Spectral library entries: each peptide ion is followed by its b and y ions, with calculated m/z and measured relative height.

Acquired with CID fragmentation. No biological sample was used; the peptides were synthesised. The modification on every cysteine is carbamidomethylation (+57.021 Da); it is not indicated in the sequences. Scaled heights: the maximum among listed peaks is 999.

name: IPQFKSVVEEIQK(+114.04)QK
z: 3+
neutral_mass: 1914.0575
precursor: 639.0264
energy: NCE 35
#	mz	Relative intensity	Annotation
1	211.1441	111	b2
2	259.1583	55	y3²⁺
3	275.1714	111	y2
4	323.1876	55	y4²⁺
5	379.7296	277	y5²⁺
6	400.7369	55	b7²⁺
7	444.2509	111	y6²⁺
8	450.2711	111	b8²⁺
9	486.2711	166	b4
10	508.7722	222	y7²⁺
11	514.7924	222	b9²⁺
12	517.3093	999	y3
13	558.3064	277	y8²⁺
14	579.3137	610	b10²⁺
15	607.8406	222	y9²⁺
16	614.3661	388	b5
17	645.3679	500	y4
18	699.8850	222	b12²⁺
19	701.3981	832	b6
20	715.4041	222	y11²⁺
21	758.4519	666	y5
22	788.9383	500	y12²⁺
23	800.4665	277	b7
24	820.9540	610	b13²⁺
25	852.9676	832	y13²⁺
26	884.9832	444	b14²⁺
27	887.4945	555	y6
28	899.5349	277	b8
29	901.4940	832	y14²⁺
30	1016.5371	333	y7
31	1028.5775	166	b9
32	1157.6201	166	b10
33	1270.7042	55	b11
END

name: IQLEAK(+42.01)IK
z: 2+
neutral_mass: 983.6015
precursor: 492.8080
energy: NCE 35
#	mz	Relative intensity	Annotation
1	147.1128	20	y1
2	242.1499	380	b2
3	260.1969	30	y2
4	355.2340	100	b3
5	419.7553	10	b7²⁺
6	430.3024	40	y3
7	436.2660	80	y7²⁺
8	484.2766	260	b4
9	501.3395	70	y4
10	555.3137	20	b5
11	630.3821	220	y5
12	725.4192	30	b6
13	743.4662	999	y6
14	838.5033	50	b7
15	871.5247	10	y7
END

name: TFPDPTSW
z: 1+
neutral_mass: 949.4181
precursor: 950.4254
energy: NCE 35
#	mz	Relative intensity	Annotation
1	292.1292	10	y2
2	393.1768	20	y3
3	490.2296	250	y4
4	659.3035	20	b6
5	702.3093	999	y6
6	746.3356	110	b7
7	849.3777	10	y7
END

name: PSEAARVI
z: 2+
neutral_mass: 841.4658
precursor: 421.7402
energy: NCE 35
#	mz	Relative intensity	Annotation
1	132.1019	20	y1
2	185.0921	360	b2
3	231.1703	30	y2
4	306.6586	180	b6²⁺
5	314.1347	150	b3
6	356.1928	420	b7²⁺
7	373.2138	30	y7²⁺
8	385.1718	160	b4
9	387.2714	110	y3
10	456.2089	30	b5
11	458.3085	410	y4
12	529.3456	679	y5
13	612.3100	60	b6
14	658.3882	999	y6
15	711.3784	90	b7
16	745.4203	769	y7
END

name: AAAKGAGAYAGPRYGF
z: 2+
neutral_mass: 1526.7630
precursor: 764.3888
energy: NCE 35
#	mz	Relative intensity	Annotation
1	342.2136	50	b4
2	381.2007	50	b9²⁺
3	386.1711	10	y3
4	399.2350	50	b5
5	470.2722	130	b6
6	527.2936	50	b7
7	542.2722	20	y4
8	571.8069	80	b13²⁺
9	598.3307	100	b8
10	639.3250	210	y5
11	653.3386	100	b14²⁺
12	657.8331	529	y13²⁺
13	681.8493	50	b15²⁺
14	693.3517	410	y14²⁺
15	696.3464	420	y6
16	728.8702	80	y15²⁺
17	767.3835	20	y7
18	832.4312	180	b10
19	889.4526	90	b11
20	930.4468	380	y8
21	1001.4839	170	y9
22	1058.5054	549	y10
23	1129.5425	250	y11
24	1142.6066	10	b13
25	1186.5640	999	y12
26	1314.6589	30	y13
27	1385.6960	10	y14
END

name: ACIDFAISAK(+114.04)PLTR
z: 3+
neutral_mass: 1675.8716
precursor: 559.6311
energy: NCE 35
#	mz	Relative intensity	Annotation
1	232.0750	140	b2
2	243.6554	40	y4²⁺
3	276.1666	20	y2
4	345.1591	40	b3
5	364.7243	40	y5²⁺
6	389.2507	20	y3
7	400.2429	50	y6²⁺
8	443.7589	150	y7²⁺
9	460.1860	30	b4
10	486.3035	330	y4
11	500.3009	60	y8²⁺
12	535.8195	180	y9²⁺
13	596.2950	20	b10²⁺
14	607.2545	130	b5
15	609.3537	60	y10²⁺
16	666.8671	400	y11²⁺
17	678.2916	60	b6
18	701.3634	40	b12²⁺
19	723.4092	999	y12²⁺
20	728.4413	70	y5
21	791.3756	50	b7
22	799.4785	30	y6
23	803.4245	40	y13²⁺
24	878.4077	10	b8
25	886.5105	70	y7
END

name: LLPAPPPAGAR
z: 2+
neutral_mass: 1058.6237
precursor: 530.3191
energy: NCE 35
#	mz	Relative intensity	Annotation
1	227.1754	10	b2
2	333.1901	50	y7²⁺
3	395.2653	40	b4
4	417.2350	999	y9²⁺
5	665.3729	70	y7
6	833.4628	30	y9
END

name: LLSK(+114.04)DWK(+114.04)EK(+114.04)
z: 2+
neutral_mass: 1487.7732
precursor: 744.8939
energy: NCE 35
#	mz	Relative intensity	Annotation
1	227.1754	20	b2
2	261.1557	180	y1
3	314.2074	20	b3
4	390.1983	120	y2
5	429.2294	20	b6²⁺
6	556.3453	70	b4
7	588.2938	70	y6²⁺
8	614.8196	60	b8²⁺
9	632.3362	999	y3
10	671.3723	190	b5
11	688.3519	240	y8²⁺
12	818.4155	240	y4
13	857.4516	140	b6
14	933.4424	250	y5
15	1099.5895	300	b7
16	1175.5803	60	y6
17	1228.6321	280	b8
18	1262.6124	120	y7
END

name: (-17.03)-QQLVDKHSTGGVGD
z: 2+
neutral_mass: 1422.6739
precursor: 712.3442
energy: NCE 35
#	mz	Relative intensity	Annotation
1	240.0979	200	b2
2	290.1347	30	y3
3	347.1561	20	y4
4	353.1819	999	b3
5	404.1776	70	y5
6	429.2092	40	y9²⁺
7	452.2504	340	b4
8	460.2352	20	b8²⁺
9	486.7227	60	y10²⁺
10	505.2253	120	y6
11	510.7591	30	b9²⁺
12	536.2569	170	y11²⁺
13	539.2698	50	b10²⁺
14	567.2773	130	b5
15	592.2573	250	y7
16	617.3148	360	b12²⁺
17	645.8255	190	b13²⁺
18	656.8282	20	y13²⁺
19	695.3723	160	b6
20	729.3162	210	y8
21	832.4312	40	b7
22	857.4112	599	y9
23	919.4632	200	b8
24	972.4381	679	y10
25	1020.5109	180	b9
26	1071.5065	130	y11
27	1077.5323	100	b10
28	1134.5538	80	b11
29	1184.5906	20	y12
END

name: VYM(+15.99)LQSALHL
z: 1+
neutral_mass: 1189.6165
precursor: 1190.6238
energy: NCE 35
#	mz	Relative intensity	Annotation
1	382.2449	20	y3
2	410.1744	30	b3
3	453.2820	30	y4
4	523.2585	20	b4
5	540.3140	80	y5
6	651.3171	70	b5
7	668.3726	30	y6
8	738.3491	20	b6
9	781.4567	70	y7
10	809.3862	120	b7
11	922.4703	260	b8
12	928.4921	60	y8
13	1059.5292	999	b9
14	1091.5554	20	y9
END

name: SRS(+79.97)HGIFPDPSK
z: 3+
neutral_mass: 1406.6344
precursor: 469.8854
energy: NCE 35
#	mz	Relative intensity	Annotation
1	147.1128	30	y1
2	234.1448	20	y2
3	244.1404	130	b2
4	272.1423	50	y5²⁺
5	274.6025	20	b4²⁺
6	303.1132	40	b5²⁺
7	331.1976	969	y3
8	345.6765	190	y6²⁺
9	359.6552	210	b6²⁺
10	411.1388	10	b3
11	430.7292	20	y8²⁺
12	433.1895	200	b7²⁺
13	446.2245	30	y4
14	499.2587	10	y9²⁺
15	539.2293	999	b9²⁺
16	543.2773	210	y5
17	548.1977	40	b4
18	582.7579	30	y10²⁺
19	605.2192	30	b5
20	631.2717	20	b11²⁺
21	660.8085	20	y11²⁺
22	690.3457	200	y6
23	718.3032	70	b6
24	860.4512	20	y8
25	865.3716	20	b7
END

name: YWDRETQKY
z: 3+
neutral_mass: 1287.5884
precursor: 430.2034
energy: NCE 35
#	mz	Relative intensity	Annotation
1	182.0812	50	y1
2	310.1761	10	y2
3	311.1426	20	b4²⁺
4	350.1499	190	b2
5	375.6639	30	b5²⁺
6	412.7167	60	y6²⁺
7	465.1768	10	b3
8	470.2302	699	y7²⁺
9	539.2824	10	y4
10	554.2645	60	b8²⁺
11	563.2698	999	y8²⁺
12	979.4268	20	b7
END

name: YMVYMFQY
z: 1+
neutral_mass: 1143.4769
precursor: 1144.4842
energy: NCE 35
#	mz	Relative intensity	Annotation
1	394.1795	110	b3
2	457.2082	80	y3
3	557.2429	100	b4
4	588.2487	130	y4
5	688.2833	420	b5
6	751.3120	210	y5
7	835.3517	889	b6
8	850.3804	120	y6
9	963.4103	999	b7
10	981.4209	10	y7
END

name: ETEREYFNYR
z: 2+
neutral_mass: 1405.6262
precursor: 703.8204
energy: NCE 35
#	mz	Relative intensity	Annotation
1	231.0975	50	b2
2	338.1823	80	y2
3	360.1401	10	b3
4	452.2252	120	y3
5	516.2413	110	b4
6	524.2540	509	y7²⁺
7	535.2329	10	b8²⁺
8	588.7753	70	y8²⁺
9	599.2936	210	y4
10	616.7646	10	b9²⁺
11	639.2991	999	y9²⁺
12	645.2839	110	b5
13	762.3569	320	y5
14	808.3472	80	b6
15	891.3995	220	y6
16	955.4156	80	b7
17	1069.4585	120	b8
18	1232.5219	90	b9
END